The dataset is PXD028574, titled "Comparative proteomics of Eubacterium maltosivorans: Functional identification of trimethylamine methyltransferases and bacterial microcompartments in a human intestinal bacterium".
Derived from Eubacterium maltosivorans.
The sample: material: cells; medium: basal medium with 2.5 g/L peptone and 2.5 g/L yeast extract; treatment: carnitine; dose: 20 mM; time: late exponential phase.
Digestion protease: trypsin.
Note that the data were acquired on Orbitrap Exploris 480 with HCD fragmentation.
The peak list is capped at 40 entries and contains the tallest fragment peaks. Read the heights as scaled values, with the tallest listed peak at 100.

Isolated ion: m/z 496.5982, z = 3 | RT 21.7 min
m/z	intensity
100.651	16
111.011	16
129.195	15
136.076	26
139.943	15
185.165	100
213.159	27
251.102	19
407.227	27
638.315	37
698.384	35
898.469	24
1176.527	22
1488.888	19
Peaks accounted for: 407.227 [y3 +PYK] | 698.384 [y5 +YK] | 898.469 [y7 +EA] | 638.315 [y10(2+) +VDY] | 213.159 [b2 +VL] | 185.165 [a2] | 136.076 [immonium Y]
Hits:
#1 VLVDYEAYKPYK: 90%
PTMs: none; Calculated monoisotopic mass: 1486.7708 Da; Error: +1.3 ppm; Matched intensity: 69%; Bond coverage: 4 of 11; Residues the ladder does not order: V1-L2, V3-Y5, E6-A7, Y8-K9, P10-K12